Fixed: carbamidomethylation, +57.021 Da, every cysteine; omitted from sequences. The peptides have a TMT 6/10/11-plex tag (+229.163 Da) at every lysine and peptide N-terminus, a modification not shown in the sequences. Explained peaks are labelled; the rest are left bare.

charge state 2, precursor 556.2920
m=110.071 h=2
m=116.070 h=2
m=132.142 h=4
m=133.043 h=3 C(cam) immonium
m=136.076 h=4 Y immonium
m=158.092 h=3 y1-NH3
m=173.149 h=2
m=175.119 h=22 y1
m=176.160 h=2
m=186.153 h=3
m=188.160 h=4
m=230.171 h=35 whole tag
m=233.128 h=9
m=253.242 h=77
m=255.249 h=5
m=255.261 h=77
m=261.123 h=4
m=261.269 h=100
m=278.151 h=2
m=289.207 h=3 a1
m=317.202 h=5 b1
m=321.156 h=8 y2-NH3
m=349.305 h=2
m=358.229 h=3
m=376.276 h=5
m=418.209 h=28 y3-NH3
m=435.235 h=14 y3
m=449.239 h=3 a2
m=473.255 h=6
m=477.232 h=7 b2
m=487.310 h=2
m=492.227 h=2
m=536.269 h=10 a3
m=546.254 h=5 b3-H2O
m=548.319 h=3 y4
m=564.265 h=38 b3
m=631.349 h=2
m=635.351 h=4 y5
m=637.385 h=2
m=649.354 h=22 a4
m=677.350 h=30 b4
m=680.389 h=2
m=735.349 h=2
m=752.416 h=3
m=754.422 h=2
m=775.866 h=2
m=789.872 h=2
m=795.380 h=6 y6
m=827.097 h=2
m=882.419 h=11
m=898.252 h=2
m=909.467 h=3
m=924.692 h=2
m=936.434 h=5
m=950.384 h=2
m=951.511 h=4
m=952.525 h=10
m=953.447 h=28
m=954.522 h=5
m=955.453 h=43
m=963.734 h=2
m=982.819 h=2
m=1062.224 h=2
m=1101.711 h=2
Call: SCSIPYR, probability 99%
Chemical formula: C45[13C]4H79N12[15N]O14S
Calculated mass: 1110.5695 Da
Intensity explained: 36%
Bonds covered: 5 of 6
Protein: Uncharacterized protein (MGAL_10B081295, A0A8B6ET74)
Residues: 95-101
Organism: Mytilus galloprovincialis
Observed mass: 1110.569 Da

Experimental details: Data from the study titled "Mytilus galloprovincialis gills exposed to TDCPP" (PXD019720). The sample was sourced from Mytilus galloprovincialis. Digestion was done with trypsin. Spectra from LTQ Orbitrap Elite.